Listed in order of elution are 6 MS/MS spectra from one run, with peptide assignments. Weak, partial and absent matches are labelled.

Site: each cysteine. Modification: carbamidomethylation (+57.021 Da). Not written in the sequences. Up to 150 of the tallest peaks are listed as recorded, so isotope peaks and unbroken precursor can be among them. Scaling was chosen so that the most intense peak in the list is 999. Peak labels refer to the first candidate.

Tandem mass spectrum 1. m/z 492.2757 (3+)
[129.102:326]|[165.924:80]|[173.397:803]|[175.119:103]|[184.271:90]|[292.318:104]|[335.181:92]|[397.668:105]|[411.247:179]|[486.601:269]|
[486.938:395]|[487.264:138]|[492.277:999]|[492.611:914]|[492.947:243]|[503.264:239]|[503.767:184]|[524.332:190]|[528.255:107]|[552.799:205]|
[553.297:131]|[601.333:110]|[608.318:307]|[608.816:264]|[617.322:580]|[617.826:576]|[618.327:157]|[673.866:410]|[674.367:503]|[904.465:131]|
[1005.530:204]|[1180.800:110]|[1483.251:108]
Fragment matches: y1 = 175.119; y3 = 411.247; y4 = 524.332; y8 = 904.465; y9 = 1005.530; y9++ = 503.264; y10++ = 552.799; y11++ = 617.322; y12++ = 673.866; y11-H2O++ = 608.318; p-NH3+++ = 486.601; p+++ = 492.277; p-NH3+++ isotope = 486.938; p+++ isotope = 492.611; p+++ 2nd isotope = 492.947; y9++ isotope = 503.767; y10++ isotope = 553.297; y11-H2O++ isotope = 608.816; y11++ isotope = 617.826; y11++ 2nd isotope = 618.327; y12++ isotope = 674.367
Match: KIEVTGGEHLHVR
ID confidence: 99%
Also possible: none close
Modified residues: none
Formula: C64H107N21O19
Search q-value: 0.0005
Species: Ferrimicrobium acidiphilum

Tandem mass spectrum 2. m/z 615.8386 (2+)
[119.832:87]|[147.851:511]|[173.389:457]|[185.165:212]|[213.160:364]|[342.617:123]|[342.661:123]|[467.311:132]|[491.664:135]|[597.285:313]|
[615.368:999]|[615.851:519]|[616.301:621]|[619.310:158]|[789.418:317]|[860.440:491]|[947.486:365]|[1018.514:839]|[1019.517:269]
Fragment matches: y5 = 619.310; y7 = 789.418; y8 = 860.440; y9 = 947.486; y10 = 1018.514; b2 = 213.160; a2 = 185.165; y10 isotope = 1019.517
Match: LVASAGIEEVSR
ID confidence: 90%
Also possible: none close
Modified residues: none
Formula: C52H91N15O19
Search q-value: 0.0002
Species: Ferrimicrobium acidiphilum

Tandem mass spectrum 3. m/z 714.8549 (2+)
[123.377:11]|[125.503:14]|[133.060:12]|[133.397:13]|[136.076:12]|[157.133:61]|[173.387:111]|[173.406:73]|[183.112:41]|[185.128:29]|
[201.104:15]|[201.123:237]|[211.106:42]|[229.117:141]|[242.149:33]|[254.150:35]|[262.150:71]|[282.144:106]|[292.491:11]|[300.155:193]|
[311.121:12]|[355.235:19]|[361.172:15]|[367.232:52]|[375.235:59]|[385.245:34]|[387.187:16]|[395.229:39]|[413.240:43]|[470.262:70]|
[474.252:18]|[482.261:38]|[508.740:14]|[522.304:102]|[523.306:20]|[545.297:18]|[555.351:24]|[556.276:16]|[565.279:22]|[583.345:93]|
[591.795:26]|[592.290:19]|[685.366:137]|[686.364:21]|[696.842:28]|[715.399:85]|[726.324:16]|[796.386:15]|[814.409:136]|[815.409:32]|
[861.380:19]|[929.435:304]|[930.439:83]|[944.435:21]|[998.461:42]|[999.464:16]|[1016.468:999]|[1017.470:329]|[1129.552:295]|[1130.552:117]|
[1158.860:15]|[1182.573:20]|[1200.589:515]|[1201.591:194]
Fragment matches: y2 = 262.150; y3 = 375.235; y4 = 522.304; y5 = 685.366; y6 = 814.409; y7 = 929.435; y8 = 1016.468; y8++ = 508.740; y9 = 1129.552; y9++ = 565.279; y10 = 1200.589; b2 = 229.117; b3 = 300.155; b4 = 413.240; y8-H2O = 998.461; y9-H2O++ = 556.276; y10-H2O = 1182.573; y10-H2O++ = 591.795; b2-H2O = 211.106; b3-H2O = 282.144; b4-H2O = 395.229; b5-H2O = 482.261; b7-H2O = 726.324; a2 = 201.123; a4 = 385.245; internal-AL-CO = 157.133; internal-AL = 185.128; internal-ALSD = 387.187; immonium Y = 136.076; y4 isotope = 523.306; y5 isotope = 686.364; y6 isotope = 815.409; y7 isotope = 930.439; y8-H2O isotope = 999.464; y8 isotope = 1017.470; y9 isotope = 1130.552; y10 isotope = 1201.591
Match: EVALSDEYFISR
ID confidence: 99%
Also possible: none close
Modified residues: none
Formula: C64H97N15O22
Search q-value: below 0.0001
Species: Ferrimicrobium acidiphilum

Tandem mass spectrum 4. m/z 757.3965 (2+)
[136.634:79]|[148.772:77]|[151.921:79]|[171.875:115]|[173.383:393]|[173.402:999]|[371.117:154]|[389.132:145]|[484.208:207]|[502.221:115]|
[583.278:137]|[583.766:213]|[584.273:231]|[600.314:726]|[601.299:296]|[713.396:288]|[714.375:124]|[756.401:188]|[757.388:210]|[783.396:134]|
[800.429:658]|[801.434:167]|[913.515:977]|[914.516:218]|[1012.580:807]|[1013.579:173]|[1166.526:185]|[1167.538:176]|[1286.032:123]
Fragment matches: y5 = 600.314; y6 = 713.396; y7 = 800.429; y8 = 913.515; y9 = 1012.580; b4 = 389.132; b5 = 502.221; b7 = 714.375; b4-H2O = 371.117; b5-H2O = 484.208; b6-H2O = 583.278; b8-H2O = 783.396; y7 isotope = 801.434; y8 isotope = 914.516; y9 isotope = 1013.579
Match: DGESIVLSLPAQ[+0.9840]QR
ID confidence: 45%
Also possible: DGESIVLSLPAQQ[+0.9840]R (confidence 40%); something unlisted (confidence 15%)
The fragments leave the site open.
Species: Ferrimicrobium acidiphilum

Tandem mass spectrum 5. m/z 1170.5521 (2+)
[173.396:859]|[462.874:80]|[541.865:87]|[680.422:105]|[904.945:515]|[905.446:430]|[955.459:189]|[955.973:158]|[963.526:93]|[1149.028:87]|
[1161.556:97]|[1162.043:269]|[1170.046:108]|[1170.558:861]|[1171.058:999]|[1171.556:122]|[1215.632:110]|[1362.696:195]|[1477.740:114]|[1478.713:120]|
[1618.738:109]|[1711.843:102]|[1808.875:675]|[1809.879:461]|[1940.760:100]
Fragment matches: y10 = 1215.632; y11 = 1362.696; y12 = 1477.740; y14 = 1711.843; y15 = 1808.875; y15++ = 904.945; y16++ = 955.459; p-H2O++ = 1161.556; p-NH3++ = 1162.043; p++ = 1170.558; y15++ isotope = 905.446; p++ isotope = 1171.058; p++ 2nd isotope = 1171.556; y15 isotope = 1809.879
Match: ATQ[+0.9840]ETPSFDFDDLKQEVVNR
ID confidence: 85%
Also possible: something unlisted (confidence 15%)
Modified residues: deamidation on Q3
Formula: C101H154N26O38
Species: Ferrimicrobium acidiphilum

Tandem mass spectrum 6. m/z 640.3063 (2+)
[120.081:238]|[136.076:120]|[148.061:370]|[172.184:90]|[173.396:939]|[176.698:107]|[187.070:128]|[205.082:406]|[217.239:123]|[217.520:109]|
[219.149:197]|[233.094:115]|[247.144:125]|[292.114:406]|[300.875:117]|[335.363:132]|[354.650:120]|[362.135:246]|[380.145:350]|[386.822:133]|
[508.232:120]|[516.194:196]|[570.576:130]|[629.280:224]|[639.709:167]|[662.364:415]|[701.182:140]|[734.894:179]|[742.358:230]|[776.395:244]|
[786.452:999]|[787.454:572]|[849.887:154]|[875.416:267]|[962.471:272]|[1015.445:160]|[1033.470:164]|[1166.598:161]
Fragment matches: y1 = 148.061; y2 = 205.082; y3 = 292.114; y10 = 1033.470; b2 = 247.144; b8 = 875.416; y2-H2O = 187.070; a2 = 219.149; internal-PSDSE = 516.194; internal-PSDSEL = 629.280; immonium F = 120.081
Match: VFPSDSELLSGE
ID confidence: 90%
Also possible: none close
Modified residues: none
Formula: C56H86N12O22
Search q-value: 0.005
Species: Ferrimicrobium acidiphilum

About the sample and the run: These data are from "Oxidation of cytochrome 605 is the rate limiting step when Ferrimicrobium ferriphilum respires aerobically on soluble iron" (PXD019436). Organism of origin: Ferrimicrobium acidiphilum DSM 19497. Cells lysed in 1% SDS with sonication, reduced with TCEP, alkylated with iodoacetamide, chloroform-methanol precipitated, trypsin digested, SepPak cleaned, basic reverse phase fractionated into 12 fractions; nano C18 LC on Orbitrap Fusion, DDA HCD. Conditions of this sample: run type: fraction series; strain: DSM 19497; material: cells; fraction: basic reverse phase fraction 07. Digestion was done with trypsin. Peptides were fragmented with HCD and the spectra were recorded on Orbitrap Fusion.